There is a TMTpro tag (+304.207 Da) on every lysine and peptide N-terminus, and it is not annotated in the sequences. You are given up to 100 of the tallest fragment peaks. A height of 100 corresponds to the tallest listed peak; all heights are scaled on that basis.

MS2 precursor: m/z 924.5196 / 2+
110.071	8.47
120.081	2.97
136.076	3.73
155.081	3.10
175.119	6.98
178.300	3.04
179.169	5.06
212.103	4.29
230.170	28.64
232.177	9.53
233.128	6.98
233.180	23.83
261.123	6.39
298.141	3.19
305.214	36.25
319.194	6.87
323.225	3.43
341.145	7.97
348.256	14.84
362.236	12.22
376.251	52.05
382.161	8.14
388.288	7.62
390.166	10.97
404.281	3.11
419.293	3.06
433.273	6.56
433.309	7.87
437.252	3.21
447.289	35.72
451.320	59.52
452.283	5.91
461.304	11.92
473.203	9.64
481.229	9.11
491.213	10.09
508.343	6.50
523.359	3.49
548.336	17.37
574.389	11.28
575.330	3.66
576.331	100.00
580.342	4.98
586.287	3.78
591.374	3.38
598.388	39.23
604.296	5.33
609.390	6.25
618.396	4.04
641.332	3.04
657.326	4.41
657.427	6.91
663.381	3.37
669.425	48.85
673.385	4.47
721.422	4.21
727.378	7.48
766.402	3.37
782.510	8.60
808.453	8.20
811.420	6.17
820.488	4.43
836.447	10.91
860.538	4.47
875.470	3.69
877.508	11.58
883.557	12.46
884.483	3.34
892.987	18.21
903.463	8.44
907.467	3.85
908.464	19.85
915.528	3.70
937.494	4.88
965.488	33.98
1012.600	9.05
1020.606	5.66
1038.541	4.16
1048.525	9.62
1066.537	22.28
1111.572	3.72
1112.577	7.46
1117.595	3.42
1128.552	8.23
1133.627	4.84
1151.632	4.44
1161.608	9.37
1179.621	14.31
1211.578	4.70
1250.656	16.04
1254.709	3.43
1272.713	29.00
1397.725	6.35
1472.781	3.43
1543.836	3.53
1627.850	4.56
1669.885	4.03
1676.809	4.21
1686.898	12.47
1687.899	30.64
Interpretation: AAEPYETIAFK
Probability correct: 0.99
Alternatives: none in contention
Calculated monoisotopic mass: 1847.0326 Da
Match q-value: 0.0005
Protein: Splicing factor 3A subunit 2 (Sf3a2, Q62203)
Location: 172-182
Species: Mus musculus
Observed mass: 1847.025 Da
Order taken from the database: none
Fragment assignments: 451.320 = y1, 598.388 = y2, 669.425 = y3, 782.510 = y4, 883.557 = y5, 1012.600 = y6, 1272.713 = y8, 376.251 = b1, 447.289 = b2, 576.331 = b3, 673.385 = b4, 836.447 = b5, 965.488 = b6, 1066.537 = b7, 1179.621 = b8, 1250.656 = b9, 1397.725 = b10, 433.309 = y1-H2O, 433.273 = y5-H2O^2, 1254.709 = y8-H2O, 1048.525 = b7-H2O, 1161.608 = b8-H2O, 348.256 = a1, 419.293 = a2, 548.336 = a3, 808.453 = a5, 937.494 = a6, 1038.541 = a7, 1151.632 = a8, 233.128 = int PY-CO, 261.123 = int PY, 298.141 = int AEP, 390.166 = int EPY, 491.213 = int PYET, 604.296 = int PYETI, 120.081 = imm F, 136.076 = imm Y, 305.214 = intact tag

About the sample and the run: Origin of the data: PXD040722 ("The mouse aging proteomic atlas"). Sample species: Mus musculus. Enzyme: trypsin. Instrument for these spectra: Orbitrap Fusion Lumos.